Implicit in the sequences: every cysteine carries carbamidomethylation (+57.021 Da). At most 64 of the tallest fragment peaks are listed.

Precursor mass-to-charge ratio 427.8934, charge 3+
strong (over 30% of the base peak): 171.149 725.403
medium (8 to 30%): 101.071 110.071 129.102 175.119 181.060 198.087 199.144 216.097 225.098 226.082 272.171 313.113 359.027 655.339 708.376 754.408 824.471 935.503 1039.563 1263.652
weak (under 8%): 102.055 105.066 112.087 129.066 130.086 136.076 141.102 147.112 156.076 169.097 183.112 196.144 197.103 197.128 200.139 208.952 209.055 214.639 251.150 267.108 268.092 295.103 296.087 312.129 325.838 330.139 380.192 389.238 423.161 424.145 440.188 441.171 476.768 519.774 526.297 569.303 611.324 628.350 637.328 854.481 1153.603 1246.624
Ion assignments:
| m/z | ion |
|---|---|
| 101.071 | a1 |
| 102.055 | imm E |
| 112.087 | imm R-NH3 |
| 141.102 | int(PA-CO) |
| 169.097 | int(PA) |
| 175.119 | y1 |
| 197.128 | int(VP) |
| 198.087 | int(SQ-H2O) |
| 214.639 | y3(2+) |
| 216.097 | int(SQ) |
| 225.098 | b2-H2O |
| 226.082 | b2-NH3 |
| 272.171 | y2 |
| 312.129 | b3-H2O |
| 313.113 | b3-NH3 |
| 330.139 | b3 |
| 440.188 | b4-H2O |
| 441.171 | b4-NH3 |
| 476.768 | y8(2+) |
| 611.324 | y5-NH3 |
| 628.350 | y5 |
| 708.376 | y6-NH3 |
| 725.403 | y6 |
| 824.471 | y7 |
| 935.503 | y8-NH3 |
| 1039.563 | y9 |
| 1153.603 | y10 |
Putative IDs:
1. QNSQVPAERPR - 0.99
Mods: none; Formula: C52H88N20O18; Monoisotopic mass: 1280.6585 Da; Precursor mass error: -0.1 ppm; Matched intensity: 56%; From protein: Small ribosomal subunit protein mS29 (Dap3, Q9ER88); Residues: 29-39; Measured neutral mass: 1280.658 Da; Termini: one end was not made by the enzyme

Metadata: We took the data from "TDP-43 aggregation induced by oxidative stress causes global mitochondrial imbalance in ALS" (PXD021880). Material from Mus musculus was analysed. Protease for the digest: trypsin. The experiment used Q Exactive HF as its mass spectrometer. The peak lists were processed by MaxQuant, which moves fragments of known charge to their 1+ m/z.